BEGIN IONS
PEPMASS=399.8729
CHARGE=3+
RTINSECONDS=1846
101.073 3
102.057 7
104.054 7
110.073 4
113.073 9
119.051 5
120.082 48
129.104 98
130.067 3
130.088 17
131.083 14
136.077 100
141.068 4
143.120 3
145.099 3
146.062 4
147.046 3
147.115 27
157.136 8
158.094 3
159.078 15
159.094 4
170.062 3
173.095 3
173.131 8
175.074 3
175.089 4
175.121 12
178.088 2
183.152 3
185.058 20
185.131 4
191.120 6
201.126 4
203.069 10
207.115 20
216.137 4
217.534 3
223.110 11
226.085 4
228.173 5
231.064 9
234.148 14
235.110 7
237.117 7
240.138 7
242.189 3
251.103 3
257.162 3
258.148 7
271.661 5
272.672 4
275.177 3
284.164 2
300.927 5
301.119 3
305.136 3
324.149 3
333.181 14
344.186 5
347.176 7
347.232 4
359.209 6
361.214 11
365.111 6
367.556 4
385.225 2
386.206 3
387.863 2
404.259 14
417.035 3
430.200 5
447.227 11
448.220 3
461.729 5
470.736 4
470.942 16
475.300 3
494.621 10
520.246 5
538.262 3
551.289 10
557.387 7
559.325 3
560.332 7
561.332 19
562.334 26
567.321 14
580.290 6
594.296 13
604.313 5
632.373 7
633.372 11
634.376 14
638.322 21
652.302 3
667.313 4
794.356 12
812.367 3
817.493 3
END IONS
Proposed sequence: GTVKW[Dioxidation]FNGEK, probability 90%
Molecular formula: C54H80N14O17; Precursor mass error: +11.9 ppm; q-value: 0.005; Measured neutral mass: 1196.597 Da; Residues the ladder does not order: G1-T2
Identified fragments: immonium E = 102.057, immonium F = 120.082, y1-H2O = 129.104, y2-NH3 2+ = 130.067, y1-NH3 = 130.088, a2 = 131.083, b2-H2O = 141.068, y1 = 147.115, b2 = 159.078, immonium W = 159.094, b3-H2O = 240.138, b3 = 258.148, internal NGE = 301.119, y3 = 333.181, y4-NH3 = 430.200, y4 = 447.227, b8 2+ = 461.729, y7 2+ = 470.736, y5 = 594.296, b5 = 604.313, y6-H2O = 794.356, y6 = 812.367

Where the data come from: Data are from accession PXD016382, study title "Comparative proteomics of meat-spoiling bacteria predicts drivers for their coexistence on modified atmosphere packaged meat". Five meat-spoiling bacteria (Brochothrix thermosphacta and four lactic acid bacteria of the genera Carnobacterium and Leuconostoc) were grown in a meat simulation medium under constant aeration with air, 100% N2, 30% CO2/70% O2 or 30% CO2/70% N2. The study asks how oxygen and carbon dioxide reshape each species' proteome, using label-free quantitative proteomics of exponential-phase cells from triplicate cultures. The sample: material: bacterial cells; medium: meat simulation medium; time: exponential growth phase. The sample was digested using trypsin. Instrument used: Q Exactive HF-X. Fragmentation used: HCD.